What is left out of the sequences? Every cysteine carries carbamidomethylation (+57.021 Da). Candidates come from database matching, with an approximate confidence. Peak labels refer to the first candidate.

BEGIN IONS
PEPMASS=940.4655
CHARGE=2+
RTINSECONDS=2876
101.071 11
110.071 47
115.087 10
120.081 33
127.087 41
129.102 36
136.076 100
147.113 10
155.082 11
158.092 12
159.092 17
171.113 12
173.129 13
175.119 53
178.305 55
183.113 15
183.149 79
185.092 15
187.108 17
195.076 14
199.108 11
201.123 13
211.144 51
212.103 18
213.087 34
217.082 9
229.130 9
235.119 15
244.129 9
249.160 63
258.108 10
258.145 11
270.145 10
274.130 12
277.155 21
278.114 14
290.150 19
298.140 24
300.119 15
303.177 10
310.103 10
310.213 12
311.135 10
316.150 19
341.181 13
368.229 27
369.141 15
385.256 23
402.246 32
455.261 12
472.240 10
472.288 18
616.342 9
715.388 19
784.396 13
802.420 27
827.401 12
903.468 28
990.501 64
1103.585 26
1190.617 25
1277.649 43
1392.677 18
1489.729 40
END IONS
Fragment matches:
| m/z | ion |
|---|---|
| 136.076 | immonium Y |
| 183.149 | PL-CO internal |
| 990.501 | y9 |
| 249.160 | a2 |
| 175.119 | y1 |
| 211.144 | PL internal |
| 1277.649 | y12 |
| 1489.729 | y14 |
| 213.087 | PD internal |
| 903.468 | y8 |
| 368.229 | y3-NH3 |
| 802.420 | y7 |
| 1103.585 | y10 |
| 1190.617 | y11 |
| 385.256 | y3 |
| 277.155 | b2 |
| 715.388 | y6 |
| 212.103 | NP internal |
| 472.288 | y4 |
| 1392.677 | y13 |
| 159.092 | immonium W |
| 185.092 | SP internal |
| 183.113 | SL-H2O internal |
| 300.119 | PDS internal |
| 278.114 | YN internal |
| 201.123 | SL internal |
| 173.129 | SL-CO internal |
| 455.261 | y4-NH3 |
| 158.092 | y1-NH3 |
Peptide: LYNPDSSLSTSGWSPLR [99%]
Explained intensity: 60% | Protein match: Hemocytin (O3P69_017069, A0AAW0TU39) | Organism: Scylla paramamosain | Neutral mass: 1878.916 Da

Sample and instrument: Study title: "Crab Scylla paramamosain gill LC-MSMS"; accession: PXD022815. The sample comes from Scylla paramamosain. Protein digestion was performed with trypsin. Instrument: Orbitrap Fusion Lumos, HCD.